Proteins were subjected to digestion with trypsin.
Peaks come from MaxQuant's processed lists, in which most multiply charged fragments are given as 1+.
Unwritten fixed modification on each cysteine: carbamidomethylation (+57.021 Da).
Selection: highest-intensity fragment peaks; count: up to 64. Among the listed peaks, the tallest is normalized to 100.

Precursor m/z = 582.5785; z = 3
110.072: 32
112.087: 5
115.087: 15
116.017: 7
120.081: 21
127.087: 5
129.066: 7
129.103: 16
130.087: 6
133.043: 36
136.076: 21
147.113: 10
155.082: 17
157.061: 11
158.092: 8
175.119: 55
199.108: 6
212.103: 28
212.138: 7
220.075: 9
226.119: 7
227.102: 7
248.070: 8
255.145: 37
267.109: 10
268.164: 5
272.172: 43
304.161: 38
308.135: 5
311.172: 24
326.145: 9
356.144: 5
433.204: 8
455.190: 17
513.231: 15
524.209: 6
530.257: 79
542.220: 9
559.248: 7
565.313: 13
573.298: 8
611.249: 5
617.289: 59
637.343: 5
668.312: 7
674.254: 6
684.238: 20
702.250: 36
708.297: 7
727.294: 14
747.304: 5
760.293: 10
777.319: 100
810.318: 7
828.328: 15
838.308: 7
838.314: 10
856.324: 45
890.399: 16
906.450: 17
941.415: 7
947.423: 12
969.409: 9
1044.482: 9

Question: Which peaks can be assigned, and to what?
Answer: 110.07 (immonium H) | 112.09 (immonium R-NH3) | 127.09 (internal PG-CO) | 133.04 (immonium C(cam)) | 155.08 (internal PG) | 158.09 (y1-NH3) | 175.12 (y1) | 199.11 (internal PE-CO) | 220.08 (internal SC-CO) | 227.10 (internal PE) | 248.07 (internal SC) | 267.11 (internal HE) | 268.16 (internal PGL) | 304.16 (y2) | 308.14 (b3-H2O) | 326.15 (b3) | 356.14 (internal PEE) | 433.20 (y3) | 455.19 (b4) | 513.23 (y4-NH3) | 524.21 (b5-H2O) | 530.26 (y4) | 542.22 (b5) | 617.29 (y5) | 674.25 (a6) | 684.24 (b6-H2O) | 702.25 (b6) | 760.29 (y6-NH3) | 777.32 (y6) | 828.33 (a8) | 838.31 (b8-H2O) | 856.32 (b8) | 890.40 (y7) | 941.42 (a9) | 947.42 (y8) | 969.41 (b9) | 1044.48 (y9)

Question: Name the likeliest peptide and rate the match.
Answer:
  TSHESCPGLCSPEER (99%)

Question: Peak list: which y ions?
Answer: y1, y2, y3, y4, y5, y6, y7, y8 and y9.

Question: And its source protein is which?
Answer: non-specific serine/threonine protein kinase (LOC118280564, A0A9R0DXX9, Spodoptera frugiperda), residues 2219 to 2233.

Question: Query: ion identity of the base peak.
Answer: The m/z 777.319 peak is y6, meaning the last 6 residues (CSPEER), charge 1+.